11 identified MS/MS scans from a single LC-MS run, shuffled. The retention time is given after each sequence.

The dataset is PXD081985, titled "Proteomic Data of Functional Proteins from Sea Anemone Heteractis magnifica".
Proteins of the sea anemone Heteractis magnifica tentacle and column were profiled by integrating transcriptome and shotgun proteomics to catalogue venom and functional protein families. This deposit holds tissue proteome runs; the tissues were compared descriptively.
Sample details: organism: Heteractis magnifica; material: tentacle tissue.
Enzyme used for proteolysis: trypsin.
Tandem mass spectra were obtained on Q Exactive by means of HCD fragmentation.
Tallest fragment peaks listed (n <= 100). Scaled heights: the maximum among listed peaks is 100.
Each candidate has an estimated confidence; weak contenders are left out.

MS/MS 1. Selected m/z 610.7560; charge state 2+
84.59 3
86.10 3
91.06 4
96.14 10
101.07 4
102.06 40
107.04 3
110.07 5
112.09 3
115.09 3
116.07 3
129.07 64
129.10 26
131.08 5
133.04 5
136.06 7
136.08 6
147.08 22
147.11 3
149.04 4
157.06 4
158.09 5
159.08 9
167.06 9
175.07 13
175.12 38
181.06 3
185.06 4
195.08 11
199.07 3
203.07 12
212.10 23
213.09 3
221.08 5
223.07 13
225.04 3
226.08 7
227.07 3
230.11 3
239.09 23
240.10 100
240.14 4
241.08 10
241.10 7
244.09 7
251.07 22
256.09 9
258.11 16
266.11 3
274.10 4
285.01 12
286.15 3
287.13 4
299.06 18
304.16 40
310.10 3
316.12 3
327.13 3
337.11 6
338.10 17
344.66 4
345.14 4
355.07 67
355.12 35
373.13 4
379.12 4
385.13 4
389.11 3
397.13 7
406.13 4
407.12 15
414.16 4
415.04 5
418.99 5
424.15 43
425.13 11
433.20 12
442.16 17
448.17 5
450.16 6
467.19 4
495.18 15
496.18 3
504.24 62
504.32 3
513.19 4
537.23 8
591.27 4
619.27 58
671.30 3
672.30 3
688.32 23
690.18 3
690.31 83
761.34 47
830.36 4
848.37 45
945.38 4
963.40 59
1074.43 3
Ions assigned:
175.12	y1
304.16	y2
433.20	y3
504.24	y4
619.27	y5
690.31	y6
761.34	y7
848.37	y8
963.40	y9
258.11	b2
373.13	b3
158.09	y1-NH3
286.15	y2-H2O
287.13	y2-NH3
672.30	y6-H2O
830.36	y8-H2O
945.38	y9-H2O
1074.43	y10-NH3
537.23	y10-H2O++
240.10	b2-H2O
241.08	b2-NH3
355.12	b3-H2O
442.16	b4-H2O
513.19	b5-H2O
102.06	a1
230.11	a2
345.14	a3
131.08	internal SA-CO
159.08	internal SA
175.07	internal DS-CO
185.06	internal DS-H2O
203.07	internal DS
244.09	internal QD
256.09	internal DSA-H2O
274.10	internal DSA
316.12	internal DAE
101.07	Imm-Q
112.09	Imm-R-NH3
Peptide: EQDSAADAEER
Confidence: 0.99
Runners-up: -
tR = 7.1 min

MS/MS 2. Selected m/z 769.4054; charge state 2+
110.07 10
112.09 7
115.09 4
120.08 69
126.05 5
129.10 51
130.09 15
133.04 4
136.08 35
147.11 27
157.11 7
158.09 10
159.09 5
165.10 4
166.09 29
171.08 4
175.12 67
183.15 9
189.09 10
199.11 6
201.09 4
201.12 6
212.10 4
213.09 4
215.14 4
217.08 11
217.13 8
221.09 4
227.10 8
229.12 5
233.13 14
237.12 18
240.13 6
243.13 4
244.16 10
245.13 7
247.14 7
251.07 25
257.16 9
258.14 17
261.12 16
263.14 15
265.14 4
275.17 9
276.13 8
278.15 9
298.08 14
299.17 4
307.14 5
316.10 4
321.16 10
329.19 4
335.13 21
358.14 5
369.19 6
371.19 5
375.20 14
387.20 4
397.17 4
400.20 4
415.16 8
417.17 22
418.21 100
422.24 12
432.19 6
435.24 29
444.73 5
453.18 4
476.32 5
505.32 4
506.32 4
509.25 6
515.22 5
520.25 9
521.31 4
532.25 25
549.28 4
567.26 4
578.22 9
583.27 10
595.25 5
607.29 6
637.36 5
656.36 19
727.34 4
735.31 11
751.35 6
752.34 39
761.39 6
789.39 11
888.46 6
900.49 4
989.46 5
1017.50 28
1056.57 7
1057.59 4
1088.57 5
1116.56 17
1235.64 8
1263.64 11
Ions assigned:
147.11	y1
275.17	y2
422.24	y3
521.31	y4
329.19	b3
789.39	b7
888.46	b8
444.73	b8++
1017.50	b9
509.25	b9++
1116.56	b10
1263.64	b11
129.10	y1-H2O
130.09	y1-NH3
257.16	y2-H2O
258.14	y2-NH3
761.39	a7
1088.57	a10
1235.64	a11
375.20	internal VFQ
112.09	Imm-R-NH3
120.08	Imm-F
Peptide: RTAPFSEVEVFQK
Confidence: 0.99
Runners-up: -
tR = 29.5 min

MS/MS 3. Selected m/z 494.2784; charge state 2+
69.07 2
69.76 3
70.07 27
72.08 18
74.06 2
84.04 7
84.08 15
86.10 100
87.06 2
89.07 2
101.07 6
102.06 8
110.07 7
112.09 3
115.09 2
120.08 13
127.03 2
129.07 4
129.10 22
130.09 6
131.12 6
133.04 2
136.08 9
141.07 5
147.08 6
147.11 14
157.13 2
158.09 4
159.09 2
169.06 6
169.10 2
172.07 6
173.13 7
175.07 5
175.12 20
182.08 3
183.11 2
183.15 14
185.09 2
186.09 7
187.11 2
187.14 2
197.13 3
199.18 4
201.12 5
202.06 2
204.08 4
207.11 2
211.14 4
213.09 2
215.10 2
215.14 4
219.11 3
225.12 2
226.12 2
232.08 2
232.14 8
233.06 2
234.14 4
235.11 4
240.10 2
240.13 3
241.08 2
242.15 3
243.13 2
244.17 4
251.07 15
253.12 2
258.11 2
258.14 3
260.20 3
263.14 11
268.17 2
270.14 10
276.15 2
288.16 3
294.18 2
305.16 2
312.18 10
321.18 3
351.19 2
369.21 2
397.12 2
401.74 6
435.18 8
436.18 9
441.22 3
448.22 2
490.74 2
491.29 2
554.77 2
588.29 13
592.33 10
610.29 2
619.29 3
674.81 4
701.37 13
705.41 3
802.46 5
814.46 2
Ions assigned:
147.11	y1
234.14	y2
321.18	y3
491.29	y5
592.33	y6
705.41	y7
802.46	y8
401.74	y8++
186.09	b2
129.10	y1-H2O
130.09	y1-NH3
288.16	y6-NH3++
169.06	b2-NH3
158.09	a2
240.13	internal GIS-H2O
258.14	internal GIS
369.21	internal PITG
70.07	Imm-P
74.06	Imm-T
84.08	Imm-K-NH3
86.10	Imm-L/I
87.06	Imm-N
Peptide: ANPITGISSK
Confidence: 0.99
Runners-up: -
tR = 11.2 min

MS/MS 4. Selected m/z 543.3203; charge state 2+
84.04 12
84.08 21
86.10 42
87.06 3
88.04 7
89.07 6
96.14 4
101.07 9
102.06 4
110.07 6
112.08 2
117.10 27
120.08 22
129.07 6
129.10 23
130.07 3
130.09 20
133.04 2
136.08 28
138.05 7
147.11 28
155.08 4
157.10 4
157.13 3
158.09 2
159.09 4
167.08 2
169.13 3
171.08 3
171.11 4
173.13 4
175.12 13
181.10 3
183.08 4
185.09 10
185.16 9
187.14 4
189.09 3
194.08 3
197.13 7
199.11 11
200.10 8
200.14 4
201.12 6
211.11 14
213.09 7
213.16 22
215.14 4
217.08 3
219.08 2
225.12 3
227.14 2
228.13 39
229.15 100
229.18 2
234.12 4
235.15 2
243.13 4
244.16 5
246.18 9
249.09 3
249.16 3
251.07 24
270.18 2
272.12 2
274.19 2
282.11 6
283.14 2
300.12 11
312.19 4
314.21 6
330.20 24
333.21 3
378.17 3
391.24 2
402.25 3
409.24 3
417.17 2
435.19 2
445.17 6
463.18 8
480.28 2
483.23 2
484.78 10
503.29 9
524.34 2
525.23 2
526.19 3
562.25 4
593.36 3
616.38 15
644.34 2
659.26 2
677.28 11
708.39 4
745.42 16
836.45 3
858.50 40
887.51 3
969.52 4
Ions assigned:
175.12	y1
274.19	y2
402.25	y3
503.29	y4
616.38	y5
745.42	y6
858.50	y7
228.13	b2
158.09	y1-NH3
484.78	y8-H2O++
211.11	b2-NH3
200.14	a2
84.04	Imm-E-H2O
86.10	Imm-L/I
101.07	Imm-Q
102.06	Imm-E
Peptide: VQLELTQVR
Confidence: 0.99
Runners-up: -
tR = 24.7 min

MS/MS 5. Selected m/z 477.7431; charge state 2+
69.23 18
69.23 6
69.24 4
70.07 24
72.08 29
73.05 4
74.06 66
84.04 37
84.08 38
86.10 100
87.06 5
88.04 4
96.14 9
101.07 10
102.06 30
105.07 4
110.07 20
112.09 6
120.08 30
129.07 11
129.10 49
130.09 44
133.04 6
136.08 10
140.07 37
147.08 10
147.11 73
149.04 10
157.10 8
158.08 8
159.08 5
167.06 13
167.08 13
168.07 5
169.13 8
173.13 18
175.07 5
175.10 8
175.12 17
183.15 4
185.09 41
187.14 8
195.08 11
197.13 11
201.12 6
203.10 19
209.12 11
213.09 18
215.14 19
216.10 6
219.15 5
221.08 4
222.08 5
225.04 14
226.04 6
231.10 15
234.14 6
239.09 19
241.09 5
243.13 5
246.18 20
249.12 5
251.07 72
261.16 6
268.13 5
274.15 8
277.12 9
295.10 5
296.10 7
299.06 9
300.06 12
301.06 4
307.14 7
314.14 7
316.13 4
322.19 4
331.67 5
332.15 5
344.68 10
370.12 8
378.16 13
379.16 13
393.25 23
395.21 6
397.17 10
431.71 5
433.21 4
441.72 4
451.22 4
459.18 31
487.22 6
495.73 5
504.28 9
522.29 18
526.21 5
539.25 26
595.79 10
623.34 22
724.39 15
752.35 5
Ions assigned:
147.11	y1
246.18	y2
393.25	y3
522.29	y4
623.34	y5
724.39	y6
231.10	b2
332.15	b3
129.10	y1-H2O
130.09	y1-NH3
504.28	y4-H2O
213.09	b2-H2O
314.14	b3-H2O
102.06	a1
203.10	a2
378.16	internal TEF
72.08	Imm-V
74.06	Imm-T
84.04	Imm-E-H2O
84.08	Imm-K-NH3
120.08	Imm-F
Peptide: ETTTEFVK
Confidence: 0.99
Runners-up: -
tR = 10.0 min

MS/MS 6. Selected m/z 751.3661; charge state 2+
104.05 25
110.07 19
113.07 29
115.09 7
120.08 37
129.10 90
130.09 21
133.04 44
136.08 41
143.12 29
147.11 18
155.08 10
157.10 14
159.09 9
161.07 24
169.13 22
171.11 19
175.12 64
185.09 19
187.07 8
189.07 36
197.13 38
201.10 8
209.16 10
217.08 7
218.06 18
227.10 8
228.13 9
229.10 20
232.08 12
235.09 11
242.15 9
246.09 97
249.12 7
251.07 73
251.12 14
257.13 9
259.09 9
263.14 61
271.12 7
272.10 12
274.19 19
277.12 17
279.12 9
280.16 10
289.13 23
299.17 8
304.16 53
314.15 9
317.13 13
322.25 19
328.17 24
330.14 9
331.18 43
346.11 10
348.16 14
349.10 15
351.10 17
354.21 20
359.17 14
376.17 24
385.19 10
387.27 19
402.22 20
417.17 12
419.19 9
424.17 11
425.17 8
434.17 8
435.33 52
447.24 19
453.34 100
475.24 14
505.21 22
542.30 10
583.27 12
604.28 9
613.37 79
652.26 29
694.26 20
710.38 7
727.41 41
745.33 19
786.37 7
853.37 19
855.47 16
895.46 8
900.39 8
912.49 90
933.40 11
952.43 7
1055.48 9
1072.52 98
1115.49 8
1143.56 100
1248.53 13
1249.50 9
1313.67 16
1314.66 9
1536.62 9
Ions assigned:
175.12	y1
274.19	y2
387.27	y3
613.37	y5
727.41	y6
855.47	y7
912.49	y8
1072.52	y9
1143.56	y10
1313.67	y12
189.07	b2
246.09	b3
359.17	b4
710.38	y6-NH3
895.46	y8-NH3
161.07	a2
331.18	a4
242.15	internal GLA
104.05	Imm-M
133.04	Imm-C(cam)
Peptide: GMGLAC[+57.0215]GQNPELVR
Confidence: 0.99
Runners-up: -
tR = 25.1 min

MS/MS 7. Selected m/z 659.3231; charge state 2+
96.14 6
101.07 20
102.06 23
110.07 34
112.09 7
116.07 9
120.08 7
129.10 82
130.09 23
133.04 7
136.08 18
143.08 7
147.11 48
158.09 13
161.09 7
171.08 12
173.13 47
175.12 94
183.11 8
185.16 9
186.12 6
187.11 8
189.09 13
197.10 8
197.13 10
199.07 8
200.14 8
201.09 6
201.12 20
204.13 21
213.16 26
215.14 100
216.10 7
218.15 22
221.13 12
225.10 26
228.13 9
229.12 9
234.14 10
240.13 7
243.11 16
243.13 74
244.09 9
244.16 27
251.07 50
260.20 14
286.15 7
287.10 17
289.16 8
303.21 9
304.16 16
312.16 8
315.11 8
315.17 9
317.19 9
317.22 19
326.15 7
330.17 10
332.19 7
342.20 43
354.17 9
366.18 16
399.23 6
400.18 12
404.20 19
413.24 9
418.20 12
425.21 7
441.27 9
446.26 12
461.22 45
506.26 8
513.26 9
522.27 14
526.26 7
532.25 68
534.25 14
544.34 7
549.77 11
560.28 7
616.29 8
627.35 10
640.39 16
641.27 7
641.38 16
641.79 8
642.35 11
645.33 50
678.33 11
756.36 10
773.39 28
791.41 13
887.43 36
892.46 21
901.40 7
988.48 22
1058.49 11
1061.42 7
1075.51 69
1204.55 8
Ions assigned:
175.12	y1
304.16	y2
418.20	y3
532.25	y4
645.33	y5
773.39	y6
887.43	y7
988.48	y8
1075.51	y9
1204.55	y10
243.13	b2
330.17	b3
158.09	y1-NH3
286.15	y2-H2O
756.36	y6-NH3
1058.49	y9-NH3
312.16	b3-H2O
215.14	a2
101.07	Imm-Q
102.06	Imm-E
112.09	Imm-R-NH3
Peptide: LESTNQINNER
Confidence: 0.99
Runners-up: -
tR = 8.7 min

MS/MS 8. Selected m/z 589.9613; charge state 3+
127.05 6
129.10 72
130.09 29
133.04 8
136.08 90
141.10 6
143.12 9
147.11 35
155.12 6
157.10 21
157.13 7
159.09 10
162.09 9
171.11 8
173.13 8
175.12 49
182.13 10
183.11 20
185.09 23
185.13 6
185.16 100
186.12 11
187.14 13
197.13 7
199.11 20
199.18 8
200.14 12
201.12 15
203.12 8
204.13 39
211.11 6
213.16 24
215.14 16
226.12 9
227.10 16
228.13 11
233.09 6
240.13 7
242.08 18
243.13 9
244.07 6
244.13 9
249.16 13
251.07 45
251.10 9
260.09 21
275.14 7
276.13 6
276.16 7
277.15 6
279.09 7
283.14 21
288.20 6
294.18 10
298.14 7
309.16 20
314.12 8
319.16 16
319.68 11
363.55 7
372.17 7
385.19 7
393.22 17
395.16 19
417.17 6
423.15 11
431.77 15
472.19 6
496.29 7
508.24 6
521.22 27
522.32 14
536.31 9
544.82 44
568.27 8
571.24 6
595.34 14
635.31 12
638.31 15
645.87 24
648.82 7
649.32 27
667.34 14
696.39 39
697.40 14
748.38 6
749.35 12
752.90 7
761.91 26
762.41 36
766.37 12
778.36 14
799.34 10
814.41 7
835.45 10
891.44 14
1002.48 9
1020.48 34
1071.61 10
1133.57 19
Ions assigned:
147.11	y1
204.13	y2
319.16	y3
521.22	y5
649.32	y6
762.41	y7
891.44	y8
1020.48	y9
1133.57	y10
648.82	y11++
778.36	y14++
213.16	b2
748.38	b7
129.10	y1-H2O
130.09	y1-NH3
186.12	y2-H2O
1002.48	y9-H2O
185.16	a2
226.12	internal VGS-H2O
242.08	internal GSD-H2O
244.13	internal VGS
260.09	internal GSD
372.17	internal LEE
423.15	internal GSDY
136.08	Imm-Y
Peptide: IVGSDYLEEIKSDDGK
Confidence: 0.99
Runners-up: -
tR = 33.9 min

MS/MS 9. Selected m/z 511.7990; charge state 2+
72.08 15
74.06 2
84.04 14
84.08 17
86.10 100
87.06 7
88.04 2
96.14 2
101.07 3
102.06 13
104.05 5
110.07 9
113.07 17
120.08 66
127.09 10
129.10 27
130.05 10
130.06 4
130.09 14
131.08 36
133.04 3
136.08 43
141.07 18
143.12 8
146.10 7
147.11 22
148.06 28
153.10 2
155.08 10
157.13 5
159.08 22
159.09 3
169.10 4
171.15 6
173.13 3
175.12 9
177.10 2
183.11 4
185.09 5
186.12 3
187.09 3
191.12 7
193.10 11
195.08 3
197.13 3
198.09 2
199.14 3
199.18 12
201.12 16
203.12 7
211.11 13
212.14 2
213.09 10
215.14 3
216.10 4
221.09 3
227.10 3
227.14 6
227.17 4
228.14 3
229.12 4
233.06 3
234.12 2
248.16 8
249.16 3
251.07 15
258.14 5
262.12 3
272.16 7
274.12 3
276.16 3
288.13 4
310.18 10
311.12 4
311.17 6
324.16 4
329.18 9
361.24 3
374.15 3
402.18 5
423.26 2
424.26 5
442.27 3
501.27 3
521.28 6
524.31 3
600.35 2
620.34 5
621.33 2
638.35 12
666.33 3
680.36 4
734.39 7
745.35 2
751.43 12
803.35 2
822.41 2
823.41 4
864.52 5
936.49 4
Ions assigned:
147.11	y1
310.18	y2
423.26	y3
524.31	y4
638.35	y5
751.43	y6
864.52	y7
159.08	b2
272.16	b3
129.10	y1-H2O
130.09	y1-NH3
620.34	y5-H2O
141.07	b2-H2O
131.08	a2
311.17	internal INT-H2O
329.18	internal INT
442.27	internal LINT
74.06	Imm-T
84.08	Imm-K-NH3
86.10	Imm-L/I
87.06	Imm-N
136.08	Imm-Y
Peptide: SALINTIYK
Confidence: 0.99
Runners-up: -
tR = 24.7 min

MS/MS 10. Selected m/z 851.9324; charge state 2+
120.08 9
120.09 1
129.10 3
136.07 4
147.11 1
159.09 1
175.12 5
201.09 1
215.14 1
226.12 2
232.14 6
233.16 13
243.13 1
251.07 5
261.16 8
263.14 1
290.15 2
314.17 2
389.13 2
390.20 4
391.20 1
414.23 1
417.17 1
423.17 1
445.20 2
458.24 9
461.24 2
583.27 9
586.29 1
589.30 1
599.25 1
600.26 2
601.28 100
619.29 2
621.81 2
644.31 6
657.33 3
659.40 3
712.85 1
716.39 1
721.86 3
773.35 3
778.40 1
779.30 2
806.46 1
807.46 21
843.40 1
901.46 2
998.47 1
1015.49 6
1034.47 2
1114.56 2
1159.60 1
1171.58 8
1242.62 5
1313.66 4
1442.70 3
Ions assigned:
175.12	y1
232.14	y2
458.24	y4
644.31	y5
773.35	y6
901.46	y7
1015.49	y8
1114.56	y9
1171.58	y10
586.29	y10++
1242.62	y11
621.81	y11++
1313.66	y12
657.33	y12++
1442.70	y13
721.86	y13++
778.40	y14++
261.16	b2
390.20	b3
461.24	b4
589.30	b6
998.47	y8-NH3
712.85	y13-H2O++
233.16	a2
314.17	internal LEA
120.08	Imm-F
159.09	Imm-W
Peptide: FLEAAGVNKEWPEGR
Confidence: 0.99
Runners-up: -
tR = 28.2 min

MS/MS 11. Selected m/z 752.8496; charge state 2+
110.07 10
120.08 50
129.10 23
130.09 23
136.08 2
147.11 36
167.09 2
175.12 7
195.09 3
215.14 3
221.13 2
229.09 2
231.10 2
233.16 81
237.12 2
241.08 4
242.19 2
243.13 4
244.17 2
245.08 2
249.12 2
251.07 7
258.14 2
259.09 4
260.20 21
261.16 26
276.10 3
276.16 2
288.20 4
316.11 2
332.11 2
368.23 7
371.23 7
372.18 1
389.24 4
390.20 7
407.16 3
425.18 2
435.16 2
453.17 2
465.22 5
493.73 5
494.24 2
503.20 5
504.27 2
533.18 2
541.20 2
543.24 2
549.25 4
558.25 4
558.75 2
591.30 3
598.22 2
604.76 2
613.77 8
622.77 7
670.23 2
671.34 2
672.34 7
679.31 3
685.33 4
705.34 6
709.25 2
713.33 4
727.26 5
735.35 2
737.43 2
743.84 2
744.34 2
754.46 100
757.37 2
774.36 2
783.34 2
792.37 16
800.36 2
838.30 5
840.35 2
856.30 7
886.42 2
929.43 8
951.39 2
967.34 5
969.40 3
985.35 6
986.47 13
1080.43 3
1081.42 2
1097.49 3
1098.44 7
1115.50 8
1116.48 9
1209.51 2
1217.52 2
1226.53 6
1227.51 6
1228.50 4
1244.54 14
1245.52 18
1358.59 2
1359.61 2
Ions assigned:
147.11	y1
260.20	y2
389.24	y3
504.27	y4
591.30	y5
705.34	y6
792.37	y7
929.43	y8
465.22	y8++
493.73	y9++
1115.50	y10
558.25	y10++
1244.54	y11
622.77	y11++
679.31	y12++
261.16	b2
390.20	b3
713.33	b6
800.36	b7
1358.59	b12
129.10	y1-H2O
130.09	y1-NH3
242.19	y2-H2O
371.23	y3-H2O
774.36	y7-H2O
1097.49	y10-H2O
549.25	y10-H2O++
1226.53	y11-H2O
613.77	y11-H2O++
1098.44	b10-H2O
233.16	a2
685.33	a6
743.84	parent-H2O++
744.34	parent-NH3++
167.09	internal GH-CO
195.09	internal GH
215.14	internal IE-CO
231.10	internal EE-CO
241.08	internal EE-H2O
243.13	internal IE
245.08	internal DE
259.09	internal EE
316.11	internal EEG
332.11	internal SDE
453.17	internal EEGH
110.07	Imm-H
120.08	Imm-F
Peptide: FIEEGHSNSDEIK
Confidence: 0.99
Runners-up: -
tR = 9.7 min